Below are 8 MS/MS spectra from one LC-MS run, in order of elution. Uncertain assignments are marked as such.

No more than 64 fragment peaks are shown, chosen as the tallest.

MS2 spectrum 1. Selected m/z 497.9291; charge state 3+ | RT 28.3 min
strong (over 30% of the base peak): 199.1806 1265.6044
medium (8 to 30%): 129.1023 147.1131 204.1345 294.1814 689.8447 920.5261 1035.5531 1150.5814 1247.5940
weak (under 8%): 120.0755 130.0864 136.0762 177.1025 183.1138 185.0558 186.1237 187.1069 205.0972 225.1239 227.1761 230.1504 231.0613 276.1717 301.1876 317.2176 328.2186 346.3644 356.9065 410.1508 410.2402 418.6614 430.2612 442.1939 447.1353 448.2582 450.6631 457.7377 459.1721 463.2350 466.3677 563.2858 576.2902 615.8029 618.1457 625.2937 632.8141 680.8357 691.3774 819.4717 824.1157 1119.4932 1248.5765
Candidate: LINDDTKIDM[Oxidation]LGK
Confidence: 85%
PTMs: oxidation on M10 | Formula: C63H110N16O23S | Calculated mass: 1490.7650 Da | Intensity explained: 65% | Bond coverage: 6 of 12 | Protein: Merozoite surface protein 1 (MSP-1, I2BJH3) | Protein's organism: Plasmodium falciparum
Fragment matches:
y1-H2O: 129.1023
y1-NH3: 130.0864
y1: 147.1131
y2-H2O: 186.1237
y2-NH3: 187.1069
a2: 199.1806
y2: 204.1345
b2: 227.1761
internal TK: 230.1504
internal DD: 231.0613
y3: 317.2176
y10++: 576.2902
y12-H2O++: 680.8357
y12++: 689.8447
y11-H2O: 1247.5940
y11-NH3: 1248.5765
y11: 1265.6044

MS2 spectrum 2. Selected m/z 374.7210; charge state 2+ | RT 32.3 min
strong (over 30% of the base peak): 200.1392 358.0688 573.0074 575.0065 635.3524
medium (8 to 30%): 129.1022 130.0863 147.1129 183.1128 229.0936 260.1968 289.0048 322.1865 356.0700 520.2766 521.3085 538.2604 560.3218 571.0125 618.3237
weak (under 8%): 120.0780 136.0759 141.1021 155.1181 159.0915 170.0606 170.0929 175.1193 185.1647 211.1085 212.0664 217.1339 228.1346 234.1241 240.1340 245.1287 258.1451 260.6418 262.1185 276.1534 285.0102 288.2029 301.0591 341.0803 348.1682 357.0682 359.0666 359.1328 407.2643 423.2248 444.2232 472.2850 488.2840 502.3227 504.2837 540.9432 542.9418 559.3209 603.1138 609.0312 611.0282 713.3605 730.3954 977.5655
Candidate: INGGFLK
Confidence: 90%
PTMs: none | Formula: C35H57N9O9 | Calculated mass: 747.4279 Da | Intensity explained: 29% | Bond coverage: 5 of 6 | Protein: RNA-binding protein, putative (PF3D7_1244400, Q8I4Y7) | Protein's organism: Plasmodium falciparum
Fragment matches:
y1-H2O: 129.1022
y1-NH3: 130.0863
y1: 147.1129
a2: 200.1392
b2-NH3: 211.1085
b2: 228.1346
internal NGG: 229.0936
y2: 260.1968
internal GGF: 262.1185
y3: 407.2643
y5-NH3: 504.2837
y5: 521.3085
y6-NH3: 618.3237
y6: 635.3524

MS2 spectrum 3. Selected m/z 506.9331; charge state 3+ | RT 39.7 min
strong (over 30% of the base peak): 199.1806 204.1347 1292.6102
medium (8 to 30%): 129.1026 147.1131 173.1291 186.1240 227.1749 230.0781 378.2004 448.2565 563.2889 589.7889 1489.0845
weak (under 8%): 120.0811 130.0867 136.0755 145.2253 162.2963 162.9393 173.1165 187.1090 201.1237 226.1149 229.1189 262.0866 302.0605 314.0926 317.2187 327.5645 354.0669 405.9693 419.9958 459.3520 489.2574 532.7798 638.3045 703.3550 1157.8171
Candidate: LINDDTKRDMLGK
Confidence: 90%
PTMs: none | Formula: C63H111N19O22S | Calculated mass: 1517.7872 Da | Intensity explained: 74% | Bond coverage: 8 of 12
Fragment matches:
y1-H2O: 129.1026
y1-NH3: 130.0867
y1: 147.1131
y2-H2O: 186.1240
y2-NH3: 187.1090
a2: 199.1806
y2: 204.1347
b2: 227.1749
internal ND: 230.0781
y3: 317.2187
y4: 448.2565
y5: 563.2889
y10++: 589.7889
y11-NH3++: 638.3045
y12++: 703.3550
y11: 1292.6102

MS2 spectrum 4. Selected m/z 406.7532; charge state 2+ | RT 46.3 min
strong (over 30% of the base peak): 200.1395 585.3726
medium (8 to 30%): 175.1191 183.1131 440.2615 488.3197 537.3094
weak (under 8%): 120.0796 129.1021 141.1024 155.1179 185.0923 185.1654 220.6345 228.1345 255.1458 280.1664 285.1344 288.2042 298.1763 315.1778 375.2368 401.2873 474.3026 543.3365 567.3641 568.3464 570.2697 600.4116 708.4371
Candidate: NIPSLLR
Confidence: 90%
PTMs: none | Formula: C36H65N11O10 | Calculated mass: 811.4916 Da | Intensity explained: 70% | Bond coverage: 5 of 6 | Protein: Myosin-A (MyoA, Q8IDR3) | Protein's organism: Plasmodium falciparum
Fragment matches:
y1: 175.1191
internal PS: 185.0923
a2: 200.1395
b2: 228.1345
internal IPS-H2O: 280.1664
y2: 288.2042
internal IPS: 298.1763
y3: 401.2873
y4: 488.3197
y5-H2O: 567.3641
y5-NH3: 568.3464
y5: 585.3726

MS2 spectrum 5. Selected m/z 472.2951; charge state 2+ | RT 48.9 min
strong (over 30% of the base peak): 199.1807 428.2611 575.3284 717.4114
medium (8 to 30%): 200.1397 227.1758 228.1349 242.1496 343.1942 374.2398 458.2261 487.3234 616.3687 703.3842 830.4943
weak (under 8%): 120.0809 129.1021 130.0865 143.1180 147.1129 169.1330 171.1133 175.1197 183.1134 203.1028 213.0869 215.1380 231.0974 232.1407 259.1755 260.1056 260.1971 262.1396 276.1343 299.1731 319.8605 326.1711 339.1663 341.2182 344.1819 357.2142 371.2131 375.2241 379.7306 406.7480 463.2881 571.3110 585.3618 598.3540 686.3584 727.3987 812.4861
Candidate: ILTELNLK
Confidence: 99%
PTMs: none | Formula: C43H78N10O13 | Calculated mass: 942.5750 Da | Intensity explained: 65% | Bond coverage: 7 of 7 | Protein: EF-hand calcium-binding domain-containing protein, putative (PF3D7_1463900, Q8IKJ8) | Protein's organism: Plasmodium falciparum
Fragment matches:
y1-H2O: 129.1021
y1-NH3: 130.0865
y1: 147.1129
a2: 199.1807
internal LN-CO: 200.1397
internal TE-CO: 203.1028
internal TE-H2O: 213.0869
internal LT: 215.1380
b2: 227.1758
internal LN: 228.1349
internal TE: 231.0974
y2: 260.1971
internal LTE-H2O: 326.1711
internal LNL: 341.2182
internal LTE: 344.1819
y3-NH3: 357.2142
y3: 374.2398
y7-H2O++: 406.7480
internal TELN: 458.2261
precursor-H2O++: 463.2881
y4: 487.3234
y5-H2O: 598.3540
y5: 616.3687
y6: 717.4114
y7-H2O: 812.4861
y7: 830.4943

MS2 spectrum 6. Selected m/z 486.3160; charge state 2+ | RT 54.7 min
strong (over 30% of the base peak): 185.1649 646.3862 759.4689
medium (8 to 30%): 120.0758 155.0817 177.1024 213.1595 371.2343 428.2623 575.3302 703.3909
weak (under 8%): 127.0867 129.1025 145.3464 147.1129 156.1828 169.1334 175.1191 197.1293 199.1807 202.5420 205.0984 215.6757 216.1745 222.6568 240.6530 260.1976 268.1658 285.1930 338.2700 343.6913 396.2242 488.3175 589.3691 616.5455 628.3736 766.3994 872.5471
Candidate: VLIGTSLIR
Confidence: 98%
PTMs: none | Formula: C44H82N12O12 | Calculated mass: 970.6175 Da | Intensity explained: 67% | Bond coverage: 6 of 8 | Protein: Rhoptry protein ROP14 (PF3D7_0613300, C6KSX6) | Protein's organism: Plasmodium falciparum
Fragment matches:
y1: 175.1191
a2: 185.1649
b2: 213.1595
y7-H2O++: 371.2343
y8-NH3++: 428.2623
y4: 488.3175
y5: 589.3691
y6-H2O: 628.3736
y6: 646.3862
y7: 759.4689
y8: 872.5471

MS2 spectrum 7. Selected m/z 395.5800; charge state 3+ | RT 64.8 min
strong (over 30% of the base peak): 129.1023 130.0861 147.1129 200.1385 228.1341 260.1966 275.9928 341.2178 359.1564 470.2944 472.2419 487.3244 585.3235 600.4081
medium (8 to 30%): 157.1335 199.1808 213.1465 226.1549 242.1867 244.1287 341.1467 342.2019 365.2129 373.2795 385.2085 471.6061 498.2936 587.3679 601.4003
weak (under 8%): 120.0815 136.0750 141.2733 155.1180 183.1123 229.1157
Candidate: DKDLLINILK
Confidence: 99%
PTMs: none | Formula: C54H97N13O16 | Calculated mass: 1183.7176 Da | Intensity explained: 78% | Bond coverage: 8 of 9
Fragment matches:
y1-H2O: 129.1023
y1-NH3: 130.0861
y1: 147.1129
internal IN-CO: 200.1385
internal IN: 228.1341
y2-H2O: 242.1867
b2: 244.1287
y2: 260.1966
b3-H2O: 341.1467
internal LIN: 341.2178
internal DLL: 342.2019
b3: 359.1564
y3: 373.2795
y4-NH3: 470.2944
b4: 472.2419
y4: 487.3244
b5: 585.3235
y5: 600.4081

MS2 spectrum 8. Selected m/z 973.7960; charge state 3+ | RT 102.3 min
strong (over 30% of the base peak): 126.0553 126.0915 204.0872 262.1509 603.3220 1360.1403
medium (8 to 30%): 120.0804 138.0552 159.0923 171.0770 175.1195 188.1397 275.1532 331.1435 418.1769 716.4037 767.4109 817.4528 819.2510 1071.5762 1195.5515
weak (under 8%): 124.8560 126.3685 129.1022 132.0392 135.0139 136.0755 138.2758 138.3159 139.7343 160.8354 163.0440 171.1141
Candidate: not identified

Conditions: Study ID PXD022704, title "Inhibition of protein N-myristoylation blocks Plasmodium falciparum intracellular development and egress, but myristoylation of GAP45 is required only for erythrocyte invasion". Sample species: Plasmodium falciparum 3D7. The study tests how inhibiting N-myristoyltransferase with IMP-1002 during schizogony affects protein myristoylation in synchronized blood-stage Plasmodium falciparum. Parasites were metabolically labelled with the myristic acid analogue YnMyr for 11 hours (34 to 45 hours post-invasion) in the presence of IMP-1002 or DMSO. Labelled proteins were click-tagged, enriched on neutravidin and quantified label-free, with 3 biological replicates each injected 3 times. Recorded for this sample: strain: 3D7; material: schizont-stage parasites (saponin-lysed infected erythrocytes); treatment: vehicle (DMSO); time: 11 hours labelling, 34 to 45 hours post-invasion; medium: RPMI 1640 with Albumax II; extract: YnMyr-labelled proteins, neutravidin enriched. Digestion enzyme: trypsin. Instrument for these spectra: Q Exactive.